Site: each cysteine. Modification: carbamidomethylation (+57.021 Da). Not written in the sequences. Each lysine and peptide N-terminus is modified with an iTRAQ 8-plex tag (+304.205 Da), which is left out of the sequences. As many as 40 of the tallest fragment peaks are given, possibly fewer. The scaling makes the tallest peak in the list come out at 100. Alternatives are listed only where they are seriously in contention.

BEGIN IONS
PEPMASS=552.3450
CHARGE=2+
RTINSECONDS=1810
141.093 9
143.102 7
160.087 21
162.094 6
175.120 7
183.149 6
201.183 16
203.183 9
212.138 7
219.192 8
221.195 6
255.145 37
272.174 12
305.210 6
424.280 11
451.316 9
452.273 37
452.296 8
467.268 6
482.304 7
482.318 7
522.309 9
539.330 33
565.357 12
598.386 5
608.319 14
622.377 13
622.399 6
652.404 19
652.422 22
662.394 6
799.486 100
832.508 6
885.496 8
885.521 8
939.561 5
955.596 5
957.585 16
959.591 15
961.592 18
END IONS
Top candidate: FIGPLPR, 98%
Modified residues: only the fixed ones; Elemental formula: C46[13C]7H86N13[15N]O11; Mass error: -4.6 ppm; Share of listed intensity explained: 38%; Bond coverage: 5 of 6; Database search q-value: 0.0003; Protein: Ubiquitin carboxyl-terminal hydrolase 47 (Usp47, Q8BY87); Protein positions: 153-159; Neutral mass: 1102.675 Da; Order not fixed by the main ion series: P4-L5
Fragment annotation:
y1 175.120
y2-NH3 255.145
y2 272.174
whole tag 305.210
a1 424.280
b1 452.273
y4 482.304
y5-NH3 522.309
y5 539.330
b2 565.357
b3 622.377
y6 652.422
b5 832.508

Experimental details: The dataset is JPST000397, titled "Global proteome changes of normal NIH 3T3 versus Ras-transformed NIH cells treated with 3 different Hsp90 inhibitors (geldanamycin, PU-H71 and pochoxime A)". The sample was taken from Mus musculus. Sample conditions: material: cultured fibroblast cells; time: 24 h treatment; medium: DMEM with 10% fetal bovine serum; mixed in run: normal NIH-3T3 and Ras-transformed NIH-3T3 cells treated with vehicle (DMSO), geldanamycin, PU-H71 or pochoxime A. Digested with trypsin. The spectra were recorded on TripleTOF 5600.